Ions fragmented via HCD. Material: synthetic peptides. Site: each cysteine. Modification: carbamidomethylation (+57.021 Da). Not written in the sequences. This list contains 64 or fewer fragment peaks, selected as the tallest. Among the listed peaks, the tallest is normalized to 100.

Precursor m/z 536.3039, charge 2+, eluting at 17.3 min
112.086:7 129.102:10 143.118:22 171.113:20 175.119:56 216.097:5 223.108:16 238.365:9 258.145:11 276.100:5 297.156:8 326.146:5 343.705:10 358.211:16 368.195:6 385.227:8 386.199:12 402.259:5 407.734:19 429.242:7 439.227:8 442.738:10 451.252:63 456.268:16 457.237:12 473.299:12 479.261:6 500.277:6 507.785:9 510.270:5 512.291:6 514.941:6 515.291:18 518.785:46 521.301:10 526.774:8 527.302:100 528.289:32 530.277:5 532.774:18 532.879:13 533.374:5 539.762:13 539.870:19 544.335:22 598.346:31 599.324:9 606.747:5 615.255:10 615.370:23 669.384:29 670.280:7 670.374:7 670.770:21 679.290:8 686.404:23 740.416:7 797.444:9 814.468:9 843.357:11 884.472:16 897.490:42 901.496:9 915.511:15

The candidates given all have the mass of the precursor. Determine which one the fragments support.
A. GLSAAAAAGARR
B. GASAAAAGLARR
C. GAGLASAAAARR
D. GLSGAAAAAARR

Result: D, GLSGAAAAAARR. Count of matched b and y ions: 10 for A, 5 for B, 9 for C and 18 for D.

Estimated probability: 0.99
Annotated peaks:
527.302: p-H2O^2+
451.252: y10^2+
175.119: y1
897.490: b11
598.346: y6-NH3
669.384: y7-NH3
686.404: y7
615.370: y6
143.118: a2
544.335: y5
171.113: b2
407.734: y9^2+
456.268: y4-NH3
884.472: y10-NH3
358.211: a5
386.199: b5
473.299: y4
457.237: b6
258.145: b3
343.705: y7^2+
442.738: y10-NH3^2+
901.496: y10
507.785: y11^2+
599.324: b8
797.444: y9-NH3
814.468: y9
297.156: b4-H2O
385.227: y3-NH3
439.227: b6-H2O
112.086: imm(R-NH3)
740.416: y8-NH3
368.195: b5-H2O
402.259: y3
216.097: int(SGA)
510.270: b7-H2O